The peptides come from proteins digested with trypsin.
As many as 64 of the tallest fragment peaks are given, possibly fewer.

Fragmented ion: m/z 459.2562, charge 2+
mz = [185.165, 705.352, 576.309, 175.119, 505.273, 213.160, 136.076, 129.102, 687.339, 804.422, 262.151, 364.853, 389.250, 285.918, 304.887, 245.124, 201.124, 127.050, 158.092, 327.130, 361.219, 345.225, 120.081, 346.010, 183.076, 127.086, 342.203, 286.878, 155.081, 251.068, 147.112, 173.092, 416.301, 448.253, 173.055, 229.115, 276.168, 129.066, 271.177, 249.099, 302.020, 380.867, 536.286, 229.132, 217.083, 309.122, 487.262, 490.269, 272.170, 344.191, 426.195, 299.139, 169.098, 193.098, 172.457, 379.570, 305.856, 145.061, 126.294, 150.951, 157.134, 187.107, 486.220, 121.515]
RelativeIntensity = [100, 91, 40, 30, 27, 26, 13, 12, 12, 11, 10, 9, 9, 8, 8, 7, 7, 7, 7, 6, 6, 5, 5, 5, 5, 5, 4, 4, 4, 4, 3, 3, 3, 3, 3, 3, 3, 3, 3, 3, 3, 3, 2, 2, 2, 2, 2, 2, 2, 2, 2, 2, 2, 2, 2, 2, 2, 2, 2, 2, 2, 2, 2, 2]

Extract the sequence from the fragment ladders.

Precursor record: m/z 459.2562 | charge 2+ | neutral mass 916.498 Da.

Take water plus a proton (19.018) as the start and read the y series from the C-terminus:
y1 175.119: +156.101 = R
y2 262.151: +87.032 = S
y3 361.219: +99.068 = V
y4 448.253: +87.034 = S
y5 505.273: +57.020 = G
y6 576.309: +71.036 = A
y7 705.352: +129.043 = E
y8 804.422: +99.070 = V
The last y ion falls 113.08 short of MH+, which corresponds to L/I

b ladder, starting at 1.007 for a proton, read from the N-terminus:
b2 213.160: +212.153 = a gap that may be L/I + V (this step gives no order)
b3 342.203: +129.043 = E

The assignment is LVEAGSVSR, and calculation gives its mass as 916.498 Da. The ladders do not distinguish L from I.

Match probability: 0.99
Fragment ions:
175.119 → y1
262.151 → y2
361.219 → y3
448.253 → y4
505.273 → y5
576.309 → y6
705.352 → y7
804.422 → y8
213.160 → b2
342.203 → b3
158.092 → y1-NH3
245.124 → y2-NH3
344.191 → y3-NH3
487.262 → y5-H2O
687.339 → y7-H2O
185.165 → a2
127.050 → int(GS-H2O)
129.066 → int(AG)
145.061 → int(GS)
169.098 → int(SV-H2O)
187.107 → int(SV)